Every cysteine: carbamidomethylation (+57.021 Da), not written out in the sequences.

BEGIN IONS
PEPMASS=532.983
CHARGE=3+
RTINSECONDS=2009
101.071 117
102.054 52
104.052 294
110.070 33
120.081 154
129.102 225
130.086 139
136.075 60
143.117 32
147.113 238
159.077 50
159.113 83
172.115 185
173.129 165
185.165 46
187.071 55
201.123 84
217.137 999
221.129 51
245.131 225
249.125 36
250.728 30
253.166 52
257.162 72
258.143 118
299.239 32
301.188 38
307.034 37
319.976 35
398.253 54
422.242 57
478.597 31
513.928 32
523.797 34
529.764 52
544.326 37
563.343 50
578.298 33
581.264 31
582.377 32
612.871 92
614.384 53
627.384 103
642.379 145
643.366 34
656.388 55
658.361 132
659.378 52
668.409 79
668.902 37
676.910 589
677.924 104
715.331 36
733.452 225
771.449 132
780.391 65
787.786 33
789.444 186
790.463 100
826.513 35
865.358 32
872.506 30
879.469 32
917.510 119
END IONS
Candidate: MIVQRVVLNSRPGK (prob. 0.99)
PTMs: none
Formula: C69H125N23O18S
Theoretical neutral mass: 1595.9294 Da
Intensity explained: 54%
Bonds covered: 9 of 13
Protein match: Prostaglandin reductase 2 (PTGR2, Q8N8N7)
Location: 1-14
Protein's organism: Homo sapiens
Stretches of unproven order: R5-V7, S10-R11, P12-G13
Labelled peaks:
ion	m/z
y1	147.113
y3	301.188
y5	544.326
y6	658.361
y7	771.449
y10 2+	563.343
y11 2+	627.384
y12 2+	676.910
y13 2+	733.452
b2	245.131
y1-H2O	129.102
y1-NH3	130.086
y12-NH3 2+	668.409
a2	217.137
imm. Q	101.071
imm. M	104.052

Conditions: Organism(s): Homo sapiens. Digested with trypsin. Precursor fragmentation: HCD.